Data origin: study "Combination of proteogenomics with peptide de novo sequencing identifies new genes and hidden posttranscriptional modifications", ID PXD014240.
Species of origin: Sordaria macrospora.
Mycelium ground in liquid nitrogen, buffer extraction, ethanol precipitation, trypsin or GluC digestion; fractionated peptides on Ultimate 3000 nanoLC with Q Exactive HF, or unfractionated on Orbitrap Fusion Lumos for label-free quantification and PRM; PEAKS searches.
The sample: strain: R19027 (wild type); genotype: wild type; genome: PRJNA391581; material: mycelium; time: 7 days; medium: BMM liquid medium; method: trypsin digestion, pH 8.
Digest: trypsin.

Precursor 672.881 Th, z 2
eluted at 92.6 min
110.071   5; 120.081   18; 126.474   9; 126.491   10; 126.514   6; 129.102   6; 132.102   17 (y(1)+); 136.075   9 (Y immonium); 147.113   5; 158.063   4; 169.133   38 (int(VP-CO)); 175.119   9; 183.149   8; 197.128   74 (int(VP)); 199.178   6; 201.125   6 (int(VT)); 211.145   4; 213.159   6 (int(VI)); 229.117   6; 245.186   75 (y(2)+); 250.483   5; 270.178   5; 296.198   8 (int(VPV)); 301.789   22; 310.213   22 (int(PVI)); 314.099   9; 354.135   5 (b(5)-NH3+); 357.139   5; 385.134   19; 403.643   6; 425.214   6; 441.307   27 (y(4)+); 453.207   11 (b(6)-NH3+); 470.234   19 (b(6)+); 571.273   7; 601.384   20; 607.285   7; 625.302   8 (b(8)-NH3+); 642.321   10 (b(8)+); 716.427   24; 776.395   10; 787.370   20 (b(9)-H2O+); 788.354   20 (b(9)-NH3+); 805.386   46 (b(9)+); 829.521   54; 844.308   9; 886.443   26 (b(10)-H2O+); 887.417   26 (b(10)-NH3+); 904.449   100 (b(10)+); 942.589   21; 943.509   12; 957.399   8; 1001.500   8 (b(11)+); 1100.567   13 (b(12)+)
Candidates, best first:
1. AGAGNVTAYVPVIL	99%
Calculated monoisotopic mass: 1343.7449 Da
Bond coverage: 7 of 13
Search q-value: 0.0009
Taxon: Sordaria macrospora
Neutral mass: 1343.747 Da
Termini: one end was not made by the enzyme
Residues whose order the peaks leave open: A1-V6, T7-A8